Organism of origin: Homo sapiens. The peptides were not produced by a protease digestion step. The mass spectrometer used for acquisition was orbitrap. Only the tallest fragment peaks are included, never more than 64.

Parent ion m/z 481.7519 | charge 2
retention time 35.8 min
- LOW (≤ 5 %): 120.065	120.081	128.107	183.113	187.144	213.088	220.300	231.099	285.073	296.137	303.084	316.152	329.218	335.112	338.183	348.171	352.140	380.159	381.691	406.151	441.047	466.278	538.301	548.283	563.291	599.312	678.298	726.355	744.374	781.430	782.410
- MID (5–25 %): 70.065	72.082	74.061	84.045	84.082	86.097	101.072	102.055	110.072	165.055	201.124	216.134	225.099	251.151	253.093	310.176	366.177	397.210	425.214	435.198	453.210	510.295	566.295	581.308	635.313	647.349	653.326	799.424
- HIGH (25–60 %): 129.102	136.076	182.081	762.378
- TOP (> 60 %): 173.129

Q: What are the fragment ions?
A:
173.129  a2
136.076  immonium Y
762.378  y6
182.081  y1
366.177  internal-DHL
453.210  b4
201.124  b2
253.093  internal-DH
74.061  a1
110.072  immonium H
566.295  b5
84.082  immonium K-NH3
72.082  immonium V
510.295  y4
397.210  y3
86.097  immonium L/I
647.349  y5
653.326  b6
216.134  internal-SK
635.313  b6-H2O
225.099  internal-DH-CO
251.151  internal-HL
310.176  y2
425.214  a4
435.198  b4-H2O
538.301  a5
781.430  b7
744.374  y6-H2O
548.283  b5-H2O
466.278  internal-HLSK
381.691  y6++
338.183  internal-HLS
316.152  b3
183.113  b2-H2O
329.218  internal-LSK

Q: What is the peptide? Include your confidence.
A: {"TVDHLSKY": "99%"}

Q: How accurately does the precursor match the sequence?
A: Calculated m/z: 481.7507; error: +2.4 ppm.

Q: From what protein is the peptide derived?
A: E3 ubiquitin-protein ligase RING1 (RING1, Q06587), residues 291 to 298 (other genes whose proteins hold it: 1).

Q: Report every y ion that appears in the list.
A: y1, y2, y3, y4, y5 and y6.